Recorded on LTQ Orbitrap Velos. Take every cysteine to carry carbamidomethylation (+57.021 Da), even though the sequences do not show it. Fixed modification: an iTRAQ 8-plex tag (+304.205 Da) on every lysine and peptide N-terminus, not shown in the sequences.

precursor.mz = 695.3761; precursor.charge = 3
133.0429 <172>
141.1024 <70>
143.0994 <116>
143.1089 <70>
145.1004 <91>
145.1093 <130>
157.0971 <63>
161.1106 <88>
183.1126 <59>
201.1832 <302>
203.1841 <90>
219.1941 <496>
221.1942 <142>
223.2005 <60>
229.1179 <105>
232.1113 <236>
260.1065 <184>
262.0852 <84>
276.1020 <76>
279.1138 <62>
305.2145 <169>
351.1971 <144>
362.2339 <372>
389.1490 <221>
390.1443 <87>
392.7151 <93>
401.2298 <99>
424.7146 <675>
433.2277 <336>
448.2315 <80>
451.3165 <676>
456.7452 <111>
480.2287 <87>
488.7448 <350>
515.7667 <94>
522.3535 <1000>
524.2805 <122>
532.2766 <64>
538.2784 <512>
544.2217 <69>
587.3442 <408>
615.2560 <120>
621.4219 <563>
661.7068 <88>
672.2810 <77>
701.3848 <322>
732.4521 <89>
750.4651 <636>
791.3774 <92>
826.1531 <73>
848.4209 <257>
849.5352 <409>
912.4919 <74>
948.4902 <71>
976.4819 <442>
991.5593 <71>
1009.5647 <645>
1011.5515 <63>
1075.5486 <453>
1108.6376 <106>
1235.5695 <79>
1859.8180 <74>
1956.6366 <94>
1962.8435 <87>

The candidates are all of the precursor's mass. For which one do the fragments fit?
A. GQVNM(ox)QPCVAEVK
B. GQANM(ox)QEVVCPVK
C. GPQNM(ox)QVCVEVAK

C. Per candidate, the matched b and y ions number 7 for A, 2 for B and 14 for C.

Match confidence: 0.99
Marked peaks:
- 133.0429: immonium C(cam)
- 229.1179: int. VE
- 232.1113: int. VC-CO
- 260.1065: int. VC
- 262.0852: int. NM(ox)
- 276.1020: int. M(ox)Q
- 305.2145: intact tag
- 362.2339: b1
- 389.1490: int. CVE
- 390.1443: int. QNM(ox)
- 451.3165: y1
- 522.3535: y2
- 587.3442: b3
- 615.2560: int. PQNM(ox)Q
- 621.4219: y3
- 701.3848: b4
- 732.4521: y4-H2O
- 750.4651: y4
- 848.4209: b5
- 849.5352: y5
- 912.4919: b6-CH4SO
- 948.4902: a6
- 976.4819: b6
- 991.5593: y6-H2O
- 1009.5647: y6
- 1011.5515: b7-CH4SO
- 1075.5486: b7
- 1108.6376: y7
- 1235.5695: b8